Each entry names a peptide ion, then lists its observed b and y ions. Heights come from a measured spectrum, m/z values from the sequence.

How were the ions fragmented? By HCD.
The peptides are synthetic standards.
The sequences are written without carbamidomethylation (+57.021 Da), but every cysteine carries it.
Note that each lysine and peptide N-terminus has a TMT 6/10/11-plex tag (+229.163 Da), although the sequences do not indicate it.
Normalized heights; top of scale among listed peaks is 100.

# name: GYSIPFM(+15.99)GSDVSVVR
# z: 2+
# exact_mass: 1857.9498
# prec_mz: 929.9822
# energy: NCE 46
# Ion m/z|Abund|Annotation
175.119|49|y1
274.187|8|y2
287.192|46|b1
373.256|10|y3
450.255|62|b2
460.288|7|y4
537.287|100|b3
559.356|43|y5
650.371|35|b4
674.383|9|y6
747.424|2|b5
761.415|2|y7
818.437|8|y8
894.492|4|b6

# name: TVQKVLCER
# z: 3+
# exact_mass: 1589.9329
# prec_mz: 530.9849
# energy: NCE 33
# Ion m/z|Abund|Annotation
175.119|97|y1
304.162|7|y2
331.218|13|b1
430.286|11|b2
458.305|54|b4++
464.192|8|y3
507.839|89|b5++
517.305|18|y6++
558.345|7|b3
564.381|88|b6++
577.276|12|y4
581.334|18|y7++
630.868|35|y8++
644.397|37|b7++
676.345|8|y5
708.918|100|b8++

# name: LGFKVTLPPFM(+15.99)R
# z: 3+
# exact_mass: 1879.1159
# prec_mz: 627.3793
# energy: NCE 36
# Ion m/z|Abund|Annotation
175.119|41|y1
332.168|2|y5++
343.254|21|b1
400.276|7|b2
452.805|25|b4++
502.339|22|b5++
547.344|6|b3
552.863|71|b6++
566.276|2|y4
609.405|100|b7++
657.931|12|b8++
663.328|11|y5
706.458|1|b9++
769.442|5|y11++
776.412|2|y6
779.992|11|b10++
853.509|4|b11++
877.460|3|y7
904.602|3|b4
976.528|1|y8
1003.670|2|b5
1104.718|6|b6
1217.802|15|b7

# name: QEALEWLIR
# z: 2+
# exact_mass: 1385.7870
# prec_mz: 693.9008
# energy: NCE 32
# Ion m/z|Abund|Annotation
175.119|66|y1
288.203|6|y2
358.229|30|b1
401.287|4|y3
487.271|31|b2
558.308|19|b3
587.366|60|y4
671.393|22|b4
716.409|8|y5
800.435|100|b5
829.493|11|y6
900.530|32|y7
986.514|47|b6
1029.573|35|y8
1099.599|48|b7
1212.683|24|b8

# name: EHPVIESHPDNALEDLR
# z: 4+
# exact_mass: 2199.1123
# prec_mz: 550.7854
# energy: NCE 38
# Ion m/z|Abund|Annotation
175.119|16|y1
248.639|10|b2++
288.203|98|y2
297.166|5|b3++
346.700|16|b4++
359.213|52|b1
403.230|14|y3
457.568|3|b10+++
467.763|7|b6++
495.583|3|b11+++
496.272|100|b2
521.762|5|y9++
532.273|10|y4
579.809|3|b8++
590.291|2|y10++
593.324|2|b3
645.357|16|y5
692.393|9|b4
716.394|8|y6
742.870|6|b11++
754.871|6|y13++
778.389|9|b12++
804.405|3|y14++
805.477|4|b5
830.437|19|y7
934.520|7|b6
945.464|14|y8
1021.552|5|b7
1042.516|31|y9
1158.610|2|b8

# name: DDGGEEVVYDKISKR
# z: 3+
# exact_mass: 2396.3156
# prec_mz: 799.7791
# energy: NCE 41
# Ion m/z|Abund|Annotation
175.119|52|y1
266.692|2|y2++
345.197|48|b1
460.224|87|b2
517.246|14|b3
532.377|5|y2
545.379|100|y5++
574.267|17|b4
602.893|7|y6++
619.409|15|y3
684.424|12|y7++
703.310|40|b5
732.493|10|y4
733.958|5|y8++
783.493|8|y9++
832.352|67|b6
848.014|6|y10++
931.421|33|b7
941.046|3|y12++
969.557|18|y13++
1027.070|8|y14++
1030.489|17|b8
1089.751|10|y5
1112.109|17|b14++
1204.778|6|y6
1308.579|16|b10
1367.841|5|y7